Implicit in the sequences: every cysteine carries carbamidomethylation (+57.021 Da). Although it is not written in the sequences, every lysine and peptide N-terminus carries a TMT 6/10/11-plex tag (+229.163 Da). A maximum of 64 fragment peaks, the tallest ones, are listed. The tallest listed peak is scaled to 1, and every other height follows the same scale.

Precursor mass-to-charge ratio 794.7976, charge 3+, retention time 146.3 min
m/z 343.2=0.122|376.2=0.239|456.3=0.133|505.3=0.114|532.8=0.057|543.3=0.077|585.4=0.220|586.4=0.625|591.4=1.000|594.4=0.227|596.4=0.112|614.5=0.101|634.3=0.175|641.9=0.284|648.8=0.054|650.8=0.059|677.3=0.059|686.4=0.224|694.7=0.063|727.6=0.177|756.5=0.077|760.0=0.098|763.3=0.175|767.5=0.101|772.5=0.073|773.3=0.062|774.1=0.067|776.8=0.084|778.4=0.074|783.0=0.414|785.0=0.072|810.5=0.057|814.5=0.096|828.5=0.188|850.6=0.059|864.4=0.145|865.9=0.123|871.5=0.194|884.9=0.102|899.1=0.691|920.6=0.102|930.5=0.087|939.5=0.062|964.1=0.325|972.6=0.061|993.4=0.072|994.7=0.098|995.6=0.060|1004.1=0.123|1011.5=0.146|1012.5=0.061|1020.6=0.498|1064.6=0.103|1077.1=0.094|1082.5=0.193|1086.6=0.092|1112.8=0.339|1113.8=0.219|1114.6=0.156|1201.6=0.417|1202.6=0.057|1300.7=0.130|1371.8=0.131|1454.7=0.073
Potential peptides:
  IISALSGGSADLGGPRDPLK (confidence 0.99)
Chemical formula: C99[13C]8H182N26[15N]2O32 | Monoisotopic mass: 2381.3684 Da | Intensity explained: 58% | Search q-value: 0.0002 | Source protein: NBAS subunit of NRZ tethering complex (NBAS, A2RRP1) | Residues: 2044-2063 | Taxon: Homo sapiens | Observed mass: 2381.371 Da
Matched peaks: {"343.2": "b1", "376.2": "y1", "456.3": "b2", "543.3": "b3", "586.4": "y3", "591.4": "y9²⁺", "596.4": "b4-H2O", "614.5": "b4", "677.3": "b13-H2O²⁺", "686.4": "b13²⁺", "756.5": "y13²⁺", "763.3": "b15²⁺", "785.0": "y14²⁺", "814.5": "b6", "828.5": "y15²⁺", "871.5": "b7", "884.9": "y16²⁺", "899.1": "b17²⁺", "920.6": "y17²⁺", "964.1": "y18²⁺", "1004.1": "b19²⁺", "1011.5": "y7 or y19-H2O²⁺", "1020.6": "y19²⁺", "1086.6": "b10", "1201.6": "b11", "1202.6": "b11 13C", "1371.8": "b13", "1454.7": "y12"}

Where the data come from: Biological source: Homo sapiens. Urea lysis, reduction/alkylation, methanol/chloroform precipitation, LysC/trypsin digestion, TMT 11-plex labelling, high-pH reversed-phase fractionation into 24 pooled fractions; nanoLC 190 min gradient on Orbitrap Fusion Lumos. The protease here was trypsin. Fragmentation was carried out by CID, with Orbitrap Fusion Lumos as the instrument. Fragment tolerance: 0.5 m/z.